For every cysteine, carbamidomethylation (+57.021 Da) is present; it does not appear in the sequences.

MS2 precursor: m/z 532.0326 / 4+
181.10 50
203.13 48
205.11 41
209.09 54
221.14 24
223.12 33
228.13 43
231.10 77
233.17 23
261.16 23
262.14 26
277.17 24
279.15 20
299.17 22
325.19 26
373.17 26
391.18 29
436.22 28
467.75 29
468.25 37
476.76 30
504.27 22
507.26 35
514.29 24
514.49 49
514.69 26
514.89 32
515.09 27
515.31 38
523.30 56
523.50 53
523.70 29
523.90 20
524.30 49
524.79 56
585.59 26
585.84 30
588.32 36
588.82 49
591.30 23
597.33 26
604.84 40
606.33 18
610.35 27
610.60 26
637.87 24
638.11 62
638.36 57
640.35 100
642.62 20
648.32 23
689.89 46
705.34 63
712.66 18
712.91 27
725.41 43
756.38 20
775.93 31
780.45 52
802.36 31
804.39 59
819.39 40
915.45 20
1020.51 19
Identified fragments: 262.14 -> y2 +DK; 391.18 -> y3 +E; 504.27 -> y4 +I; 591.30 -> y5 +S; 648.32 -> y6 +G; 705.34 -> y7 +G; 819.39 -> y8 +N; 476.76 -> b8^2; 597.33 -> b10^2 +IQ; 373.17 -> y3-H2O; 802.36 -> y8-NH3; 915.45 -> y9-NH3; 467.75 -> b8-H2O^2; 468.25 -> b8-NH3^2; 524.30 -> b9-H2O^2; 524.79 -> b9-NH3^2; 588.32 -> b10-H2O^2; 588.82 -> b10-NH3^2
Likeliest peptide: QKKAHVMEIQLNGGSIEDK (0.99)
Molecular formula: C90H153N27O30S
Share of listed intensity explained: 27%

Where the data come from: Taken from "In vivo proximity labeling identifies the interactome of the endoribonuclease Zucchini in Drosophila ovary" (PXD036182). The sample was prepared from Drosophila melanogaster. Conditions of this sample: material: ovary; genotype: transgenic Zucchini-TurboID; treatment: bait: Zucchini-TurboID; extract: streptavidin-enriched biotinylated peptides. The protease here was trypsin. The measurements used Orbitrap Eclipse as the mass spectrometer and HCD for fragmentation.